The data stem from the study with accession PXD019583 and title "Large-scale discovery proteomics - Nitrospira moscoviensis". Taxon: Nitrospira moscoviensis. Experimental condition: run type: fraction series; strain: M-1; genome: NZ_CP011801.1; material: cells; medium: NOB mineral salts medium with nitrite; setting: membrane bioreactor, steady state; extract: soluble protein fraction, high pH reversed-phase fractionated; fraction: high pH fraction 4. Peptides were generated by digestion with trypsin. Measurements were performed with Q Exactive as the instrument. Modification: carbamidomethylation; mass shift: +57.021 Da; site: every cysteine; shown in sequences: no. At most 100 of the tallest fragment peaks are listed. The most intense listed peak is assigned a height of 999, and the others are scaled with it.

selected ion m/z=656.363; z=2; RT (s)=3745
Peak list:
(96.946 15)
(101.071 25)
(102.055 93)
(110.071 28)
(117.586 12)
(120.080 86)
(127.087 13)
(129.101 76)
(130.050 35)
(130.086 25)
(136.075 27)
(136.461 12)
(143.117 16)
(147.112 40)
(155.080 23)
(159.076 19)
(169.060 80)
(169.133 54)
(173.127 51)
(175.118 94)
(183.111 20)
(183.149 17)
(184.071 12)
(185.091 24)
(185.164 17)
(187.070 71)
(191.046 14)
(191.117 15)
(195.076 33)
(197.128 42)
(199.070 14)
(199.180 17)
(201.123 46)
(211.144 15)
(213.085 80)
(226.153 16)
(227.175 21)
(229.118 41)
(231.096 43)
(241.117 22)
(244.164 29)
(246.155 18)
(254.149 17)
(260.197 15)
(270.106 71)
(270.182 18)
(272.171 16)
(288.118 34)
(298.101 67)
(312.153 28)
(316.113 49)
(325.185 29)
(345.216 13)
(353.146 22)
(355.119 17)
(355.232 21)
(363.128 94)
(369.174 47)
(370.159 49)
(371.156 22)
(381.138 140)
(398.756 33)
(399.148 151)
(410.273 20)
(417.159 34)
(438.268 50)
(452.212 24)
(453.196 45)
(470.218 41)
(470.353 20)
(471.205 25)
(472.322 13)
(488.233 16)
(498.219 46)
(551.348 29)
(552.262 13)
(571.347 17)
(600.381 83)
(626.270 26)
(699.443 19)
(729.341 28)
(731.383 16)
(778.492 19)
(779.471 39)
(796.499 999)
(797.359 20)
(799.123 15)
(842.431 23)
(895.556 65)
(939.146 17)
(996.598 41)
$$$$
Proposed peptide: EGETVPVGALLAR
ID confidence: 0.99
Mods: none
Explained intensity: 60%
Bond coverage: 9 of 12
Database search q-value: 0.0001
Taxon: Nitrospira moscoviensis
Neutral mass: 1310.711 Da
Peak labels: 102.06 -> a(1), 159.08 -> a(2), 169.06 -> b(2)-H2O, 169.13 -> int. VP-CO, 173.13 -> int. TV-CO, 175.12 -> y(1), 183.11 -> int. TV-H2O, 187.07 -> b(2), 197.13 -> int. VP, 199.18 -> int. LL-CO, 201.12 -> int. TV, 213.09 -> int. ET-H2O, 227.18 -> int. LL, 231.10 -> int. ET, 246.16 -> y(2), 254.15 -> int. PVG, 288.12 -> a(3), 298.10 -> b(3)-H2O, 316.11 -> b(3), 325.19 -> int. PVGA, 355.23 -> int. GALL, 398.76 -> y(8)++, 399.15 -> b(4)-H2O, 417.16 -> b(4), 438.27 -> int. PVGAL, 472.32 -> y(4), 498.22 -> b(5)-H2O, 551.35 -> int. PVGALL, 600.38 -> y(6), 699.44 -> y(7), 779.47 -> y(8)-NH3, 796.50 -> y(8), 895.56 -> y(9)